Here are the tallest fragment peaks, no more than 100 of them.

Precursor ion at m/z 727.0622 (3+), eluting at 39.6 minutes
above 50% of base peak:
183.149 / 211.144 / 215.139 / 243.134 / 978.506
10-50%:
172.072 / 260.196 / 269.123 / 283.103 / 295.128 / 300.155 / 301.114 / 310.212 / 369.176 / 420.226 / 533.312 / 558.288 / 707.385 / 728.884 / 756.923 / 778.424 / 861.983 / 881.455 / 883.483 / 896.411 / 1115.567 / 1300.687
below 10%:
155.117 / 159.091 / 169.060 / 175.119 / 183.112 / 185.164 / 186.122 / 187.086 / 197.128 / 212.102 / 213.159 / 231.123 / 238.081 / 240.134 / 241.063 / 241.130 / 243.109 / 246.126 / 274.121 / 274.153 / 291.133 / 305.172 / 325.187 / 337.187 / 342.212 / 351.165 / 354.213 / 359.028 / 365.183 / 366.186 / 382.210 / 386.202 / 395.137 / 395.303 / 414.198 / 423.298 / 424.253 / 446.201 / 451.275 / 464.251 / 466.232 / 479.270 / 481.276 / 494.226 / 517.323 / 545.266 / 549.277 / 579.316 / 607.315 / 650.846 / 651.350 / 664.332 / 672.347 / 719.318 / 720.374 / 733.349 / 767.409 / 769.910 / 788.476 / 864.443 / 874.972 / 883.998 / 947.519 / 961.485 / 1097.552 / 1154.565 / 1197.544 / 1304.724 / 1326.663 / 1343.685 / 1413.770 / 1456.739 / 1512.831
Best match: [Carbamyl]-LEGNPIVLGKHPNSFIC[Carbamidomethyl]LK (likely); alternatively LEGNPIVLGK[Carbamyl]HPNSFIC[Carbamidomethyl]LK (unlikely)
Annotation (first sequence):
260.196  y2+
269.123  internal GNP
283.103  internal EGN-H2O
301.114  internal EGN
310.212  internal PIV
325.187  internal NPI
382.210  internal GNPI
420.226  y3+
423.298  internal PIVL
424.253  internal NPIV
446.201  internal PNSF
533.312  y4+
549.277  y9-H2O++
558.288  y9++
650.846  y11++
707.385  y12++
719.318  internal PNSFIC[Carbamidomethyl]
756.923  y13++
767.409  y6+
861.983  y15++
881.455  y7+
947.519  y17++
961.485  y8-NH3+
978.506  y8+
1097.552  y9-H2O+
1115.567  y9+
1300.687  y11+
1413.770  y12+
1512.831  y13+

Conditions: Sample: Homo sapiens. Sample details: material: lung tissue; clinical group: adjacent non-tumor lung; method: label-free LC-MS/MS, Q Exactive, basic reversed-phase fractionation; fraction: bRPLC fraction 11. Digestion: trypsin. The technique used to fragment the peptides was HCD.